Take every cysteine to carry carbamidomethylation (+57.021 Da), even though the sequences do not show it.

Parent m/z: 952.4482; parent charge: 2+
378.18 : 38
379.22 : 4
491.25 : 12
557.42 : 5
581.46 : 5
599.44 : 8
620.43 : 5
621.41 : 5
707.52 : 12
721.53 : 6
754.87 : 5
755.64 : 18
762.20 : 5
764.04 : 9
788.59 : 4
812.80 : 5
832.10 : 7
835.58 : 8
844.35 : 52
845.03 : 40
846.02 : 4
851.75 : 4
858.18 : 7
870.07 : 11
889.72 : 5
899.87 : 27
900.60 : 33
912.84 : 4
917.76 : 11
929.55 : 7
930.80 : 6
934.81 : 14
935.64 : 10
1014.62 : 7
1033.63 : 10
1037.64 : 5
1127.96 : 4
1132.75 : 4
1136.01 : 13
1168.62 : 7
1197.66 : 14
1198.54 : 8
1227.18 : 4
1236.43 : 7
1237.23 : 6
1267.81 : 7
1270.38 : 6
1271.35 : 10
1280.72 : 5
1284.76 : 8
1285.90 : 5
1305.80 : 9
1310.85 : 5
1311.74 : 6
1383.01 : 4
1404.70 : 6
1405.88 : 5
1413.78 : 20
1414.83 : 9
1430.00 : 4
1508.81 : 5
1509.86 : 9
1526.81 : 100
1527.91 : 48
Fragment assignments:
- y3 +PDF, 378.18
- y4 +L, 491.25
- y5 +E, 620.43
- y6 +S, 707.52
- y8 +NL, 934.81
- y11 +KEN, 1305.80
- y15^2, 844.35
- b6, 599.44
- b11, 1197.66
- b12 +S, 1284.76
- b13 +E, 1413.78
- b14 +L, 1526.81
- b14^2, 764.04
- b16^2 +PD, 870.07
- y15-H2O^2, 835.58
- b6-H2O, 581.46
- b12-NH3, 1267.81
- b14-H2O, 1508.81
- b14-NH3, 1509.86
- y3+i, 379.22
- y8+i, 935.64
- b11+i, 1198.54
- b12+i, 1285.90
- b13+i, 1414.83
- b14+i, 1527.91
Candidate: SEPDGIKENNLSELPDF 0.99
Modified residues: none
Error: -1.5 ppm
Matched intensity: 57%
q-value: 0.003
Protein: Uncharacterized protein YwsA (ywsA, P96728)
Taxon: Bacillus subtilis
Residues whose order the peaks leave open: S1-E2, P3-I6, K7-N9, N10-L11, P15-D16

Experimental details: Source organism: Bacillus subtilis subsp. subtilis str. 168. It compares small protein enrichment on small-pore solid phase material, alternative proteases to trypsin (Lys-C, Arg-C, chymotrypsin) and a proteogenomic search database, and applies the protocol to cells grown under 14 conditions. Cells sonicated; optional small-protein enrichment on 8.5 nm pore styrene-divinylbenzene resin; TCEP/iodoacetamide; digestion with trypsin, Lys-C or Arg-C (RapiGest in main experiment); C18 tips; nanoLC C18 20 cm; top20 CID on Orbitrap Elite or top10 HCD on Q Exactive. Experimental condition: strain: 168 trp+; material: cells; extract: trypsin digest; method: LTQ Orbitrap Elite, CID. Digestion enzyme: trypsin. The spectra were recorded with CID fragmentation. Fragment m/z values are accurate only to about 0.5.